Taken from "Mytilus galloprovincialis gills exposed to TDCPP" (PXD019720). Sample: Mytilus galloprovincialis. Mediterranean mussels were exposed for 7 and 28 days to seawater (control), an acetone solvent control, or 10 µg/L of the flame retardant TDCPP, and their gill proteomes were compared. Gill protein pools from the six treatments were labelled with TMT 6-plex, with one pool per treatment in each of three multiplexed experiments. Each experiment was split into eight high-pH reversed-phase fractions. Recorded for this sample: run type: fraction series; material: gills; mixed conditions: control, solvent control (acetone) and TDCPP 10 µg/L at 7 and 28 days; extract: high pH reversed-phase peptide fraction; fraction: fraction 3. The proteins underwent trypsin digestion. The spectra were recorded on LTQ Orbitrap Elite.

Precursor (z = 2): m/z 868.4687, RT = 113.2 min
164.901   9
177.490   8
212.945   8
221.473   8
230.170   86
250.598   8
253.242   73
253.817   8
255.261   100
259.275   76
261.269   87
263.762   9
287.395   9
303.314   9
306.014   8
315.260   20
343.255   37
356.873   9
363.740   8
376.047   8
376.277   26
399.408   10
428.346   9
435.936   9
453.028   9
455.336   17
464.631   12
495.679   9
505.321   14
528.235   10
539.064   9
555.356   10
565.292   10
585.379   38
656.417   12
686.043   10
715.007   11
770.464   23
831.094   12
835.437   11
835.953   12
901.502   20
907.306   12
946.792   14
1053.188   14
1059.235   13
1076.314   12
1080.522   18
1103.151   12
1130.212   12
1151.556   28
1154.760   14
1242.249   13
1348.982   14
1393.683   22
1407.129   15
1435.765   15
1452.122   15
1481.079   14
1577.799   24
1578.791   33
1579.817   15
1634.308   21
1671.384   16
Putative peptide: (+229.16)-LLEANMSNEEK(+229.16), 99%
Mods: a TMT 6/10/11-plex tag on the N-terminus and a TMT 6/10/11-plex tag on K11; Molecular formula: C68[13C]8H128N16[15N]2O25S; Intensity explained: 29%; Backbone bonds with an ion: 7 of 10; Protein: Meiosis-specific nuclear structural protein 1 (MGAL_10B002829, A0A8B6FQY4); Neutral mass: 1734.923 Da; Order taken from the database: L2-E3, S7-E9
Peak identities: {"y1": 376.277, "y2": 505.321, "y5": 835.437, "y7": 1080.522, "y8": 1151.556, "y10": 1393.683, "b1": 343.255, "b3": 585.379, "b4": 656.417, "b5": 770.464, "b6": 901.502, "a1": 315.260, "a2": 428.346, "intact tag": 230.170}